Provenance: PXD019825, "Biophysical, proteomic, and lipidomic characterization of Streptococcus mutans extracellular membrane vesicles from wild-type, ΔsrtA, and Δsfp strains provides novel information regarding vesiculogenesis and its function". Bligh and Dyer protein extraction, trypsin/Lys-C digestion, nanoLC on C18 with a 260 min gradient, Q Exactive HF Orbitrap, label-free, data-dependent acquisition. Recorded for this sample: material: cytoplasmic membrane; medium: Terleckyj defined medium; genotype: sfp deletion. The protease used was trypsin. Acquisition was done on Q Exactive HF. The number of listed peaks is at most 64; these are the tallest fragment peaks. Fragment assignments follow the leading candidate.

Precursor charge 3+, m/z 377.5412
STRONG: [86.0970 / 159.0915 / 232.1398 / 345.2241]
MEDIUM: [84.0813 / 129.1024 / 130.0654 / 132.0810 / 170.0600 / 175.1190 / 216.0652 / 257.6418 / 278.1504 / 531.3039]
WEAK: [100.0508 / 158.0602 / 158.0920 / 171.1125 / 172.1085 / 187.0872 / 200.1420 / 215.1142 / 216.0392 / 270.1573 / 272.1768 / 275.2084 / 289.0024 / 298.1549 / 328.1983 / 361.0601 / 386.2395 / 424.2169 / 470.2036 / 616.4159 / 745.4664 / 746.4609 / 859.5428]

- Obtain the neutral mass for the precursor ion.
  1129.602 Da, from (m/z − 1.00728) × 3.

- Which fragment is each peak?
  175.1190  y1 +R
232.1398  y2 +G
345.2241  y3 +L
531.3039  y4 +W
158.0920  b2²⁺ +WK
215.1142  y2-NH3
328.1983  y3-NH3
257.6418  y4-NH3²⁺
298.1549  b2-NH3
470.2036  b4-NH3
171.1125  internal GL
84.0813  imm K-NH3
86.0970  imm L/I
159.0915  imm W

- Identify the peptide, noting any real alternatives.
  WKDGLWLGR - 0.99

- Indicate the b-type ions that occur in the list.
  b2.

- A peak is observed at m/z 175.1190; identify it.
  m/z 175.1190, ion y1, the last residue (R), charge 1+.